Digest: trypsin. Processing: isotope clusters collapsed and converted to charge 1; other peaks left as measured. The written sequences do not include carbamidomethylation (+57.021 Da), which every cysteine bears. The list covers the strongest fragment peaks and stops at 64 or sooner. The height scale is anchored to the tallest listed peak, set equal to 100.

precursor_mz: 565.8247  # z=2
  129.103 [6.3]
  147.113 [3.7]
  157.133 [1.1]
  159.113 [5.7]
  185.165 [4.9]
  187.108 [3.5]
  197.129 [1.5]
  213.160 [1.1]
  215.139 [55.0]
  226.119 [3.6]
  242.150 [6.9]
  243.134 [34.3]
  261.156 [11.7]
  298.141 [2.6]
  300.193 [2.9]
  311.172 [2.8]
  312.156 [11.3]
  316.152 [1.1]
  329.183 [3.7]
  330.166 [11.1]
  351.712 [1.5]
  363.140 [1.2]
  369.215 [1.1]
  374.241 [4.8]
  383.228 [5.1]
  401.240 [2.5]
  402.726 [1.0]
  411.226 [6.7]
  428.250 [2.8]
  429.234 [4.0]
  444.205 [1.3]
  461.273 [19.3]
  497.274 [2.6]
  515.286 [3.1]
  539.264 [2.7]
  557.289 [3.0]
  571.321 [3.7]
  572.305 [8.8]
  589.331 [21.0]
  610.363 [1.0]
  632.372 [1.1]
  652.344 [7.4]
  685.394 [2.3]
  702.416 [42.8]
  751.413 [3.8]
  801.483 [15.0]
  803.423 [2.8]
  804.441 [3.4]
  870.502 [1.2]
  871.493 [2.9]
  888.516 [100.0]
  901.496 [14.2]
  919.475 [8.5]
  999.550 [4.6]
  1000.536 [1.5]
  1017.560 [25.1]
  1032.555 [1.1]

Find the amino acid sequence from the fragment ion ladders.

The neutral mass of the precursor (m/z 565.8247, 2+) is 1129.635 Da.

Here is the y series, read from the C-terminus and starting from water plus a proton (19.018):
y1 147.113: +128.095 = K
y2 261.156: +114.043 = N
y3 374.241: +113.085 = L/I
y4 461.273: +87.032 = S
y5 589.331: +128.058 = Q
y6 702.416: +113.085 = L/I
y7 801.483: +99.067 = V
y8 888.516: +87.033 = S
y9 1017.560: +129.044 = E
Taking the last y ion from MH+ leaves 113.08 = L/I

From a start of one proton (1.007), the b ions read from the N-terminal end:
b2 243.134: +242.127 = a gap that may be E + L/I, or K + N (this step gives no order)
b3 330.166: +87.032 = S
b4 429.234: +99.068 = V
b? 870.502: +441.268 = an unresolved gap
Interval from the last b ion to the full peptide (MH+ less H2O): 242.13 = a gap that may be E + L/I, or K + N (this step gives no order)

The peptide that matches is LESVIQSLNK, with a calculated mass of 1129.634 Da. The steps do not tell L from I, so the letters chosen there are not shown by the ladders.

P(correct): 99%
Peak annotations: 129.103 (y(1)-H2O+) | 147.113 (y(1)+) | 159.113 (internal-SV-CO) | 185.165 (internal-VI-CO) | 187.108 (internal-SV) | 213.160 (internal-VI) | 215.139 (a(2)+) | 242.150 (internal-IQ) | 243.134 (b(2)+) | 261.156 (y(2)+) | 298.141 (internal-ESV-H2O) | 300.193 (internal-SVI) | 311.172 (internal-IQS-H2O) | 312.156 (b(3)-H2O+) | 316.152 (internal-ESV) | 329.183 (internal-IQS) | 330.166 (b(3)+) | 351.712 (y(6)++) | 374.241 (y(3)+) | 401.240 (a(4)+) | 411.226 (b(4)-H2O+) | 428.250 (internal-SVIQ) | 429.234 (b(4)+) | 461.273 (y(4)+) | 571.321 (y(5)-H2O+) | 572.305 (y(5)-NH3+) | 589.331 (y(5)+) | 685.394 (y(6)-NH3+) | 702.416 (y(6)+) | 801.483 (y(7)+) | 870.502 (b(8)+) | 871.493 (y(8)-NH3+) | 888.516 (y(8)+) | 999.550 (y(9)-H2O+) | 1000.536 (y(9)-NH3+) | 1017.560 (y(9)+)